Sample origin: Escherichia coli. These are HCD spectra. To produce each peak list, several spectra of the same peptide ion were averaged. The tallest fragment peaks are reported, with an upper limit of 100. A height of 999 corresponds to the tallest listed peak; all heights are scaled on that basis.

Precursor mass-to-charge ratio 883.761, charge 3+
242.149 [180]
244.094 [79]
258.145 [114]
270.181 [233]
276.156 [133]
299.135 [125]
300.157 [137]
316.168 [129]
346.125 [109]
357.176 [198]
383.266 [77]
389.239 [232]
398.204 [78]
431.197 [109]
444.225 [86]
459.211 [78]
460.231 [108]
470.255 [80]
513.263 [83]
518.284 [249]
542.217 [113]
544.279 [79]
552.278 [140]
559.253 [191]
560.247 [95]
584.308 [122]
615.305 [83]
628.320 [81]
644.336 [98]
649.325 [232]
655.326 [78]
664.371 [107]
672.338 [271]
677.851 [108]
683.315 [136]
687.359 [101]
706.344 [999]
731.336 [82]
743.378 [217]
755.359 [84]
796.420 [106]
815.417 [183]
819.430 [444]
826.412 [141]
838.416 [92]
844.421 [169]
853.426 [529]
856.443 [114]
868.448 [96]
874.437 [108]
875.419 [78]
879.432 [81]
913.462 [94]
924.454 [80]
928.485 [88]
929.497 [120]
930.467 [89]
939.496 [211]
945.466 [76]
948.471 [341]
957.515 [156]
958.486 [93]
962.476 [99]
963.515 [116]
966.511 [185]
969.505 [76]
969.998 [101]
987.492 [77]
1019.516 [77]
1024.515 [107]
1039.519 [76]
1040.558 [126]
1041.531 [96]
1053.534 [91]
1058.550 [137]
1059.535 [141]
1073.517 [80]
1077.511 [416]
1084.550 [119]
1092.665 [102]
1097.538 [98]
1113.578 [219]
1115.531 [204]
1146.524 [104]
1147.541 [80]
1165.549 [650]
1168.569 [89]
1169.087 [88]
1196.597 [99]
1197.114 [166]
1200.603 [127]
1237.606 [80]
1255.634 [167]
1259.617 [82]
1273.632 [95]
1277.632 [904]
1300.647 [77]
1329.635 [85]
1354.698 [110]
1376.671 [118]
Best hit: AC(cam)IALADYVAGSQESFIGLMNGYAK (90%)
Molecular formula: C117H181N29O37S2 | Calculated monoisotopic mass: 2648.2615 Da | Explained intensity: 10% | Backbone bonds with an ion: 8 of 24 | Protein: D-alanyl-D-alanine carboxypeptidase DacC (dacC, P08506) | Species: Escherichia coli | Residues whose order the peaks leave open: A1-Q13, N21-K25
Interpreted peaks: 552.278 y5, 683.315 y6, 796.420 y7, 853.426 y8, 966.511 y9, 1113.578 y10, 1200.603 y11, 1329.635 y12